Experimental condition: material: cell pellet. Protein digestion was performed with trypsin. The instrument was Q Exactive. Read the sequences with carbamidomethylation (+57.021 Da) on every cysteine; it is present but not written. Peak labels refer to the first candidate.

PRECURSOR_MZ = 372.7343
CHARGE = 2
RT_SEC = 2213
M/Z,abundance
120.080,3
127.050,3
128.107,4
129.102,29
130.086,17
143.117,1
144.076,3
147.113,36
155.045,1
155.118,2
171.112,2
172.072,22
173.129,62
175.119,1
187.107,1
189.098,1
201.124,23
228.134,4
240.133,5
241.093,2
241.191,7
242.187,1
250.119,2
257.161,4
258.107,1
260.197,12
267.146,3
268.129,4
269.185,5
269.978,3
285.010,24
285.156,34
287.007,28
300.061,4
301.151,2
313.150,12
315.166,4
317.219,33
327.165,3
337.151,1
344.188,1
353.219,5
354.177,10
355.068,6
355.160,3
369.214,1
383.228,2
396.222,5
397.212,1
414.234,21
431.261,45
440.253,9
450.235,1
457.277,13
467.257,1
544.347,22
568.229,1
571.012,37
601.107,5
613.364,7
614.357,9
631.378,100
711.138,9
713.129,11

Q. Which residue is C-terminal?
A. That is lysine (K).

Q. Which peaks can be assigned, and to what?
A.
- 147.113: y1 +K
- 260.197: y2 +L
- 317.219: y3 +G
- 431.261: y4 +N
- 544.347: y5 +I
- 631.378: y6 +S
- 201.124: b2 +IS
- 129.102: y1-H2O
- 130.086: y1-NH3
- 242.187: y2-H2O
- 414.234: y4-NH3
- 613.364: y6-H2O
- 614.357: y6-NH3
- 467.257: b5-H2O
- 173.129: a2
- 143.117: internal GL-CO
- 144.076: internal NG-CO
- 171.112: internal GL
- 172.072: internal NG
- 228.134: internal IN
- 285.156: internal ING
- 315.166: internal SIN

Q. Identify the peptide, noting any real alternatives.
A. ISINGLK
Probability: 95%

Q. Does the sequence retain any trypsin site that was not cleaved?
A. Zero missed sites.

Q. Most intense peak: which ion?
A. The ion y6 accounts for m/z 631.378: the last 6 residues (SINGLK), charge 1+.

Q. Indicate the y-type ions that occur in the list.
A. y1, y2, y3, y4, y5 and y6.